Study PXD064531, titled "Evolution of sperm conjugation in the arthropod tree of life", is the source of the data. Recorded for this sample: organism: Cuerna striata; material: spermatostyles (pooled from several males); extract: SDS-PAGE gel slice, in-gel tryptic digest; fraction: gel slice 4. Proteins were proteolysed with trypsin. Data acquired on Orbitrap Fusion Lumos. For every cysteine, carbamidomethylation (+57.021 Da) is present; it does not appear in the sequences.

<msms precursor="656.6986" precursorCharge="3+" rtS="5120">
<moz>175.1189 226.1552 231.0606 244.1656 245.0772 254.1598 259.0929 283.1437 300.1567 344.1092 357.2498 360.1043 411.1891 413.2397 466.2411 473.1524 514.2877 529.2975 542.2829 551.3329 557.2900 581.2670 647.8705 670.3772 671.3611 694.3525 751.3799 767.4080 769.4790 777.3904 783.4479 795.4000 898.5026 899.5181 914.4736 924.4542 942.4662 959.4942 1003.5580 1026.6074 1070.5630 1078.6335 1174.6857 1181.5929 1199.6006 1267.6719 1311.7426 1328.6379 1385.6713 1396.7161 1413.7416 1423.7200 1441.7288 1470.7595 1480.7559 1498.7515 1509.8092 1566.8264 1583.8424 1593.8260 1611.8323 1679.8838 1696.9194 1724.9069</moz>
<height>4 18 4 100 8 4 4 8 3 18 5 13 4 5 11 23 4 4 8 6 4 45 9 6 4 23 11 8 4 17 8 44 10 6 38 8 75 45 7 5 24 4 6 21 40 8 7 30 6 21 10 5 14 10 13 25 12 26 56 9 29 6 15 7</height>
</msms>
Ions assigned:
| m/z | ion |
|---|---|
| 244.17 | y2+ |
| 357.25 | y3+ |
| 769.48 | y7+ |
| 1026.61 | y9+ |
| 254.16 | b2+ |
| 466.24 | b4+ |
| 581.27 | b5+ |
| 694.35 | b6+ |
| 795.40 | b7+ |
| 942.47 | b8+ |
| 1070.56 | b9+ |
| 1199.60 | b10+ |
| 1328.64 | b11+ |
| 1441.73 | b12+ |
| 1498.75 | b13+ |
| 1611.83 | b14+ |
| 1724.91 | b15+ |
| 226.16 | y2-H2O+ |
| 1696.92 | y15-H2O+ |
| 777.39 | b7-H2O+ |
| 924.45 | b8-H2O+ |
| 1181.59 | b10-H2O+ |
| 1423.72 | b12-H2O+ |
| 1480.76 | b13-H2O+ |
| 1593.83 | b14-H2O+ |
| 767.41 | a7+ |
| 914.47 | a8+ |
| 1413.74 | a12+ |
| 1470.76 | a13+ |
| 1583.84 | a14+ |
| 231.06 | internal DD |
| 259.09 | internal EE |
| 300.16 | internal ELG |
| 413.24 | internal ELGL |
Candidate sequences:
1) RPPDDLTFKEELGLIPK (high)
Mods: none
Elemental formula: C90H146N22O27
Precursor error: +0.6 ppm
Explained intensity: 70%
Bond coverage: 13 of 16
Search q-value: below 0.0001
Stretches of unproven order: R1-P2, P3-D4, P16-K17